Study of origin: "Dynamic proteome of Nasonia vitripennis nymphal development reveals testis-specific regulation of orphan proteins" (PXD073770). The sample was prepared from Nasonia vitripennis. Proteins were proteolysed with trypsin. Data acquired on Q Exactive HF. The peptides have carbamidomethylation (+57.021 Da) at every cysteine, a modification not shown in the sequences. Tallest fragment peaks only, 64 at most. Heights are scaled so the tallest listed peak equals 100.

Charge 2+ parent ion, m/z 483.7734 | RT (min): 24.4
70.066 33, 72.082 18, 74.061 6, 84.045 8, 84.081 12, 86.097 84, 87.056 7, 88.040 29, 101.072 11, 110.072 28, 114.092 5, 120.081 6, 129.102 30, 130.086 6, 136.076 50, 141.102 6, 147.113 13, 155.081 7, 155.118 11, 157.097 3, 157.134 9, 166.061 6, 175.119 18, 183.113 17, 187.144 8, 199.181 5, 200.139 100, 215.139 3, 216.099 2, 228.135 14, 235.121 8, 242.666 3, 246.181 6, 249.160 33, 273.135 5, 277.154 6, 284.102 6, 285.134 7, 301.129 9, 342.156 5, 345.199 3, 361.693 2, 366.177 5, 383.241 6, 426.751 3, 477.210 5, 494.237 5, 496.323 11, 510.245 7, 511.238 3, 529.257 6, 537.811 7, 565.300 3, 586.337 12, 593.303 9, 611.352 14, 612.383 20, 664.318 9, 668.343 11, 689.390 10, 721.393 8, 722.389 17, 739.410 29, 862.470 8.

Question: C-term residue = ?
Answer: Lysine, i.e. K.

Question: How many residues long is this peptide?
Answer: The peptide is 8 residues long.

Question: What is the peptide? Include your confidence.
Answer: NIQDLHVK
Confidence in the match: 0.99

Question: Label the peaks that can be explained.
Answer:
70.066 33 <?>, 72.082 18 <immonium V>, 74.061 6 <?>, 84.045 8 <immonium Q-NH3>, 84.081 12 <immonium K-NH3>, 86.097 84 <immonium L/I>, 87.056 7 <a1>, 88.040 29 <immonium D>, 101.072 11 <immonium Q>, 110.072 28 <immonium H>, 114.092 5 <?>, 120.081 6 <?>, 129.102 30 <y1-H2O>, 130.086 6 <y1-NH3>, 136.076 50 <?>, 141.102 6 <?>, 147.113 13 <y1>, 155.081 7 <?>, 155.118 11 <?>, 157.097 3 <?>, 157.134 9 <?>, 166.061 6 <?>, 175.119 18 <?>, 183.113 17 <?>, 187.144 8 <?>, 199.181 5 <?>, 200.139 100 <a2>, 215.139 3 <?>, 216.099 2 <?>, 228.135 14 <b2>, 235.121 8 <?>, 242.666 3 <?>, 246.181 6 <y2>, 249.160 33 <?>, 273.135 5 <?>, 277.154 6 <?>, 284.102 6 <?>, 285.134 7 <?>, 301.129 9 <?>, 342.156 5 <?>, 345.199 3 <?>, 361.693 2 <y6-NH3²⁺>, 366.177 5 <internal DLH>, 383.241 6 <y3>, 426.751 3 <y7²⁺>, 477.210 5 <?>, 494.237 5 <internal QDLH>, 496.323 11 <y4>, 510.245 7 <?>, 511.238 3 <?>, 529.257 6 <?>, 537.811 7 <?>, 565.300 3 <?>, 586.337 12 <?>, 593.303 9 <?>, 611.352 14 <y5>, 612.383 20 <?>, 664.318 9 <?>, 668.343 11 <?>, 689.390 10 <?>, 721.393 8 <y6-H2O>, 722.389 17 <y6-NH3>, 739.410 29 <y6>, 862.470 8 <?>.

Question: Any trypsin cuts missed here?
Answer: Zero missed sites.